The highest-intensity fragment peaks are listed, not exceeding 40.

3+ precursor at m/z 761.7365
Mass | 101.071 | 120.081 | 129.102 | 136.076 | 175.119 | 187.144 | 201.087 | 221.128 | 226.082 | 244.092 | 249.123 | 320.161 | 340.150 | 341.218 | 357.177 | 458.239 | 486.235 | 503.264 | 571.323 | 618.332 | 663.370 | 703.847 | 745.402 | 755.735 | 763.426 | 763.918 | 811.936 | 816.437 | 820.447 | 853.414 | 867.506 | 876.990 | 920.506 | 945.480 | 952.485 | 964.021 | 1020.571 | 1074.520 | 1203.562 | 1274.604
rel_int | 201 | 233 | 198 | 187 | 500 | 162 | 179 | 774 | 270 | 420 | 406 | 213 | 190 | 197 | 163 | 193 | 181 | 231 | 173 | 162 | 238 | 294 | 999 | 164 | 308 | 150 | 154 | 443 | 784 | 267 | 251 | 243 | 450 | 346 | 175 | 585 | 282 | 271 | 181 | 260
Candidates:
- QDLSSINSISSQRPLPVAGASR [very likely]
Mods: none; Molecular formula: C95H163N31O34; Calculated mass: 2282.1979 Da; Mass error: -4.5 ppm; Explained intensity: 43%; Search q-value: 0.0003; Source protein: General negative regulator of transcription subunit 4 (NCU04073, Q7RZE6); Taxon: Neurospora crassa; Precursor neutral mass: 2282.188 Da; Stretches of unproven order: Q1-D2, S8-I9, S10-R13, P14-S21
Labelled peaks:
175.12  y(1)
867.51  y(9)
663.37  y(13)²⁺
763.43  y(15)²⁺
820.45  y(16)²⁺
876.99  y(17)²⁺
920.51  y(18)²⁺
964.02  y(19)²⁺
1020.57  y(20)²⁺
244.09  b(2)
357.18  b(3)
811.94  y(16)-NH3²⁺
226.08  b(2)-H2O
340.15  b(3)-NH3
101.07  a(1)
755.74  prec-H2O³⁺

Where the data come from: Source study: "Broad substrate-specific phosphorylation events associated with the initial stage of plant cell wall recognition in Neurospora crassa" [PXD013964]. The sample was prepared from Neurospora crassa. Sample conditions: strain: FGSC 2489; genotype: wild type; medium: Vogel's salts, pre-grown on 2% sucrose; treatment: glucomannodextrins; dose: 2 mM; time: 2 minute. The protein sample was treated with trypsin for digestion. Data acquired on Q Exactive.